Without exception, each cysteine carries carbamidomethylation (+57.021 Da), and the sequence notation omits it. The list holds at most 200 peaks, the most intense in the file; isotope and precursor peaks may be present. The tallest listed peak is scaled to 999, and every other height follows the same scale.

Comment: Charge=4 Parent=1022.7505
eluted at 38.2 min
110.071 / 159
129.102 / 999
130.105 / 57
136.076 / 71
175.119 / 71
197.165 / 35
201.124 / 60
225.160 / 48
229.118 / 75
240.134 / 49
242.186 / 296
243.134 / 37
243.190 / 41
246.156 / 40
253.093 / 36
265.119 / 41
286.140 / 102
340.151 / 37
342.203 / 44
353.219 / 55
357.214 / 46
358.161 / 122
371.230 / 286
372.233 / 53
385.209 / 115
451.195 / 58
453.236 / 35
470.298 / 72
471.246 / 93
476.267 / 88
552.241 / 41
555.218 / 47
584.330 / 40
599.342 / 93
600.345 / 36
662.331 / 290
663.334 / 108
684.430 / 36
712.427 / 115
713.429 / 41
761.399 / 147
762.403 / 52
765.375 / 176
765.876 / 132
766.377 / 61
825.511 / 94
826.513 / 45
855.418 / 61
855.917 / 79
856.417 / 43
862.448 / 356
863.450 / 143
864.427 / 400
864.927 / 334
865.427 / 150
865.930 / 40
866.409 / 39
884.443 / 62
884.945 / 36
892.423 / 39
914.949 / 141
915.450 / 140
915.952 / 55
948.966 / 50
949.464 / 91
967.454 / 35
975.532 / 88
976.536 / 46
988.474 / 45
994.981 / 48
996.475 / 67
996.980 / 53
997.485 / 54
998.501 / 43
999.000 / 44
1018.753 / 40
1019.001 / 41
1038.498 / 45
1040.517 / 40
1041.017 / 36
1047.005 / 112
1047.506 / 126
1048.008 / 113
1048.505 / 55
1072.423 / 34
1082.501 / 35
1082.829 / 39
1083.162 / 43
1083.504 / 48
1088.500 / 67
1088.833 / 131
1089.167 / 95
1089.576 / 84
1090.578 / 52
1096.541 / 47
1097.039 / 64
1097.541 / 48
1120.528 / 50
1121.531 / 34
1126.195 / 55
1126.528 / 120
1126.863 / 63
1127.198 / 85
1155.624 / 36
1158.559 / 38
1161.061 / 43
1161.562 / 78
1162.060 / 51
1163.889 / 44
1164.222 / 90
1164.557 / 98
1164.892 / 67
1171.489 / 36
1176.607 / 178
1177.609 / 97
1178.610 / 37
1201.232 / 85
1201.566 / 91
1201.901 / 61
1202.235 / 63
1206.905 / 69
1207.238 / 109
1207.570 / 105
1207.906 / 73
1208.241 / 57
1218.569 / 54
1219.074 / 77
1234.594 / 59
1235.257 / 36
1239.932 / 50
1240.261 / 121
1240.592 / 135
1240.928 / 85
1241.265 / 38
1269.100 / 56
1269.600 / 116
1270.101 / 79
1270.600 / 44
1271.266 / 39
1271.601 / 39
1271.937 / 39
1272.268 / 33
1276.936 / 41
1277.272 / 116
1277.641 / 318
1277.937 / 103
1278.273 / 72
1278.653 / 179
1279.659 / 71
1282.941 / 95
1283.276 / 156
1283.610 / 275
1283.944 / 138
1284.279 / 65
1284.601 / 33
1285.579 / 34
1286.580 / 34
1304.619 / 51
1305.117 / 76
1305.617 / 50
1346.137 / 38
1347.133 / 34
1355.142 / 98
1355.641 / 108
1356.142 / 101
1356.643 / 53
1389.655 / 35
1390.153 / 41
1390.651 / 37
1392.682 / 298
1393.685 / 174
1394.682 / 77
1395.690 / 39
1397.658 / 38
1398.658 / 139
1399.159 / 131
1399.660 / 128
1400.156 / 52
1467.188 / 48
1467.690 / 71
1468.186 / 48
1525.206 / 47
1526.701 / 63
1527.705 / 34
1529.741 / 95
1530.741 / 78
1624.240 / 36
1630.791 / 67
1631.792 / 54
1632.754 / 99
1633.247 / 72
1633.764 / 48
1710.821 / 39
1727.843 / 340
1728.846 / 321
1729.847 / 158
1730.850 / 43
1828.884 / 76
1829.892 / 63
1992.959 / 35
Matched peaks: 110.071 imm(H); 136.076 imm(Y); 175.119 y1; 201.124 int. IS; 225.160 b2-NH3; 229.118 int. EV; 242.186 b2; 243.134 int. EL; 243.190 b2 iso1; 246.156 y2; 253.093 int. HD; 265.119 int. TY; 286.140 int. VGE; 340.151 int. EVE-H2O; 342.203 int. VEL; 353.219 b3-H2O; 357.214 int. KEV; 358.161 int. EVE; 371.230 b3; 372.233 b3 iso1; 451.195 int. PTHD; 470.298 b4; 471.246 int. EVEL; 476.267 y4; 552.241 int. PTHDT; 599.342 b5; 600.345 b5 iso1; 662.331 y6; 663.334 y6 iso1; 684.430 a6; 712.427 b6; 713.429 b6 iso1; 761.399 y7; 762.403 y7 iso1; 765.375 y14++; 765.876 y14++ iso1; 766.377 y14++ iso2; 825.511 b7; 826.513 b7 iso1; 855.418 y16-H2O++; 855.917 y16-NH3++; 856.417 y16-NH3++ iso1; 862.448 y8; 863.450 y8 iso1; 864.427 y16++; 864.927 y16++ iso1; 865.427 y16++ iso2; 865.930 y16++ iso3; 884.443 b16++; 884.945 b16++ iso1; 914.949 y17++; 915.450 y17++ iso1; 915.952 y17++ iso2; 948.966 b17++; 949.464 b17++ iso1; 975.532 y9; 976.536 y9 iso1; 996.475 y18++; 996.980 y18++ iso1; 997.485 y18++ iso2; 998.501 b18++; 999.000 b18++ iso1; 1038.498 b28+++; 1040.517 b19-NH3++; 1041.017 b19-NH3++ iso1; 1047.005 y19++; 1047.506 y19++ iso1; 1048.008 y19++ iso2; 1048.505 y19++ iso3; 1088.500 y30+++; 1088.833 y30+++ iso1; 1089.167 y30+++ iso2; 1089.576 y10; 1090.578 y10 iso1; 1096.541 y20++; 1097.039 y20++ iso1; 1097.541 y20++ iso2; 1126.195 y31+++; 1126.528 y31+++ iso1; 1126.863 y31+++ iso2; 1127.198 y31+++ iso3; 1155.624 b10; 1161.061 y21++; 1161.562 y21++ iso1; 1162.060 y21++ iso2; 1163.889 y32+++; 1164.222 y32+++ iso1; 1164.557 y32+++ iso2; 1164.892 y32+++ iso3; 1176.607 y11; 1177.609 y11 iso1; 1178.610 y11 iso2; 1206.905 y33+++; 1207.238 y33+++ iso1; 1207.570 y33+++ iso2; 1207.906 y33+++ iso3; 1218.569 y22++; 1219.074 y22++ iso1; 1239.932 y34+++; 1240.261 y34+++ iso1; 1240.592 y34+++ iso2; 1240.928 y34+++ iso3; 1269.100 y23++; 1269.600 y23++ iso1; 1270.101 y23++ iso2; 1270.600 y23++ iso3; 1282.941 y35+++; 1283.276 y35+++ iso1; 1283.610 y35+++ iso2; 1283.944 y35+++ iso3; 1304.619 y24++; 1305.117 y24++ iso1; 1305.617 y24++ iso2; 1346.137 y25-H2O++; 1355.142 y25++; 1355.641 y25++ iso1; 1356.142 y25++ iso2; 1356.643 y25++ iso3; 1389.655 y26-H2O++; 1390.153 y26-H2O++ iso1; 1390.651 y26-H2O++ iso2; 1392.682 y13; 1393.685 y13 iso1; 1394.682 y13 iso2; 1395.690 y13 iso3; 1397.658 b25-NH3++; 1398.658 y26++; 1399.159 y26++ iso1; 1399.660 y26++ iso2; 1400.156 y26++ iso3; 1467.188 y27++; 1467.690 y27++ iso1; 1468.186 y27++ iso2; 1529.741 y14; 1530.741 y14 iso1; 1630.791 y15; 1631.792 y15 iso1; 1710.821 y16-NH3; 1727.843 y16; 1728.846 y16 iso1; 1729.847 y16 iso2; 1730.850 y16 iso3; 1828.884 y17; 1829.892 y17 iso1
Peptide: LKEVELISENHSTATDEVTYTPTHDTSNITVGEMVAR (0.99)
Mods: none | Chemical formula: C173H279N47O65S | Precursor error: +0.9 ppm | Bond coverage: 30 of 36 | Observed mass: 4086.973 Da

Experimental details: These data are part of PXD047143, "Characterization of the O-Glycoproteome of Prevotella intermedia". Sample species: Prevotella intermedia ATCC 25611 = DSM 20706. Recorded for this sample: strain: ATCC 25611. Proteolysis: trypsin. The instrument used was Orbitrap Fusion Lumos.